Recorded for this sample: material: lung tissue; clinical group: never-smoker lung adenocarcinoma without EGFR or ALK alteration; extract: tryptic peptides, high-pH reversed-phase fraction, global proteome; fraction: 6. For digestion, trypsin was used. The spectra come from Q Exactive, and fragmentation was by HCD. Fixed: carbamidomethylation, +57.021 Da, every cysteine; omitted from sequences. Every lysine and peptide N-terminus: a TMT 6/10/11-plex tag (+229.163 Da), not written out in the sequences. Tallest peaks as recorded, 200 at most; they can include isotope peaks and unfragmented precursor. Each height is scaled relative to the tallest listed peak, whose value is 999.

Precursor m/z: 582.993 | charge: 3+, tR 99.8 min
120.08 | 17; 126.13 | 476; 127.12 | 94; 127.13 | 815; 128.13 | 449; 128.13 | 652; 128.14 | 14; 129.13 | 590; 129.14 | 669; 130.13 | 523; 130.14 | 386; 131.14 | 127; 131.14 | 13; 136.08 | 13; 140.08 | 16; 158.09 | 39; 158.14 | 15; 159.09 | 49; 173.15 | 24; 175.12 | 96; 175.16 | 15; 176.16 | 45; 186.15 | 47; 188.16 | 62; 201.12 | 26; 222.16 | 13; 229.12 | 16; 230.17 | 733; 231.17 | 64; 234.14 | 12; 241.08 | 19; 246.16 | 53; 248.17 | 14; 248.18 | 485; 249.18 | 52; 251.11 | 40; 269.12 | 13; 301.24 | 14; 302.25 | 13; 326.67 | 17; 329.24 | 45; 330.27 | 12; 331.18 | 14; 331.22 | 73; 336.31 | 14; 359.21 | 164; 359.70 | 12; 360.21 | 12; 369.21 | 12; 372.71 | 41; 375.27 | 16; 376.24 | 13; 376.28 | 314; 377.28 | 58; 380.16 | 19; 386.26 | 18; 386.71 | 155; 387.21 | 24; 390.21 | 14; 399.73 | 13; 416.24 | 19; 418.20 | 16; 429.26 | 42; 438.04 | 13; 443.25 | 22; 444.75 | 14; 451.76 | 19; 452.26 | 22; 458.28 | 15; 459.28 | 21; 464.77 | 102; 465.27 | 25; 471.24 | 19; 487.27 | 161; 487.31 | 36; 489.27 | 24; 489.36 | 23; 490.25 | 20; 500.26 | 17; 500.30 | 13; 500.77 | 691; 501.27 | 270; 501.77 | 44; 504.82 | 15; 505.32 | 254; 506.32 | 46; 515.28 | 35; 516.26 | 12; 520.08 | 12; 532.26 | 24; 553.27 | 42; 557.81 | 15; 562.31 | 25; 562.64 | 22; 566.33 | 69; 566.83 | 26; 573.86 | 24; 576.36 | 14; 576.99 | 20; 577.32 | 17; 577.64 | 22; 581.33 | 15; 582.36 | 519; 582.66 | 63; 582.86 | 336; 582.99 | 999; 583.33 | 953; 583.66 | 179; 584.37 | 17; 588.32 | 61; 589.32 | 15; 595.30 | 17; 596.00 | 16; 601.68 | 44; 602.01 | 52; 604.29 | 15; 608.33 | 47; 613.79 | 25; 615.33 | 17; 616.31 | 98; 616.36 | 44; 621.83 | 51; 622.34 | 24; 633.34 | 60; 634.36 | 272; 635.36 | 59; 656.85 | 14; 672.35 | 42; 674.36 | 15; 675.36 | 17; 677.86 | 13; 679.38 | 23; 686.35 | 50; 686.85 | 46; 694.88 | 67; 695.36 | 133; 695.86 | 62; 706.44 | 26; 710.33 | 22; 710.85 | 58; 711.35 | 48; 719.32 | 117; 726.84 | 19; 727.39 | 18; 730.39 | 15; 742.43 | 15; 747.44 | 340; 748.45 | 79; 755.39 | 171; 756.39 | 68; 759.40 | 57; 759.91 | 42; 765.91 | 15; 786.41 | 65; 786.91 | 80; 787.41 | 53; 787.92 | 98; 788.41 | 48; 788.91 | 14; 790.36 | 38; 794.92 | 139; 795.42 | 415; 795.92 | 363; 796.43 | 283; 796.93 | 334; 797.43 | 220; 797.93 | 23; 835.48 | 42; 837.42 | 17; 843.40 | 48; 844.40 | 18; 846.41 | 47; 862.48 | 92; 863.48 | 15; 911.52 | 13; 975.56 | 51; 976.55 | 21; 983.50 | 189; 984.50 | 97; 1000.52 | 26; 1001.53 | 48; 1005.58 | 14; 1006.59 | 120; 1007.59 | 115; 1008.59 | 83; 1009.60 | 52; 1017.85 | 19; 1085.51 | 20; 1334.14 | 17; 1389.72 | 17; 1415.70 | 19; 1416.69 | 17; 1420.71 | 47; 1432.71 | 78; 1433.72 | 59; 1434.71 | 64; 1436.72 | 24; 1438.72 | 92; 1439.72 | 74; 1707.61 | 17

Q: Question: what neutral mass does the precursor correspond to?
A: The m/z less the proton mass (1.00728), all multiplied by 3, is 1745.957 Da.

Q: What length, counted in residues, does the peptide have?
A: Residue count: 10.

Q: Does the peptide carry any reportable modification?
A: No.

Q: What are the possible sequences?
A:
- EQERLDIEEK (secure, 99%)

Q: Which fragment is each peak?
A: reporter ion = 126.13; reporter ion = 127.12; reporter ion = 127.13; reporter ion = 128.13; reporter ion = 128.13; reporter ion = 128.14; reporter ion = 129.13; reporter ion = 129.14; reporter ion = 130.13; reporter ion = 130.14; reporter ion = 131.14; reporter ion = 131.14; internal LD-CO = 201.12; internal LD = 229.12; whole tag = 230.17; whole tag iso1 = 231.17; a1 = 331.22; b1 = 359.21; b1 iso1 = 360.21; y1 = 376.28; y1 iso1 = 377.28; b4++ = 386.71; b4++ iso1 = 387.21; b5++ = 443.25; a2 = 459.28; internal LDIE = 471.24; b2 = 487.27; y2-H2O = 487.31; b6++ = 500.77; b6++ iso1 = 501.27; b6++ iso2 = 501.77; y2 = 505.32; y2 iso1 = 506.32; y7++ = 566.33; y7++ iso1 = 566.83; prec-H2O+++ = 576.99; prec-NH3+++ = 577.32; prec+++ = 582.99; prec+++ iso1 = 583.33; prec+++ iso2 = 583.66; a3 = 588.32; a3 iso1 = 589.32; b3 = 616.31; y3-H2O = 616.36; b8++ = 621.83; b8++ iso1 = 622.34; y3 = 634.36; y3 iso1 = 635.36; b9++ = 686.35; b9++ iso1 = 686.85; y9++ = 694.88; y4 = 747.44; y4 iso1 = 748.45; b4-NH3 = 755.39; b4-NH3 iso1 = 756.39; y5 = 862.48; y5 iso1 = 863.48; y6 = 975.56; y6 iso1 = 976.55; b6-NH3 = 983.50; b6-NH3 iso1 = 984.50; b6 = 1000.52

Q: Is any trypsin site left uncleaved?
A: 1, namely after R4.

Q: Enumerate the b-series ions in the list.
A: b1, b2, b3, b4, b5, b6, b8 and b9.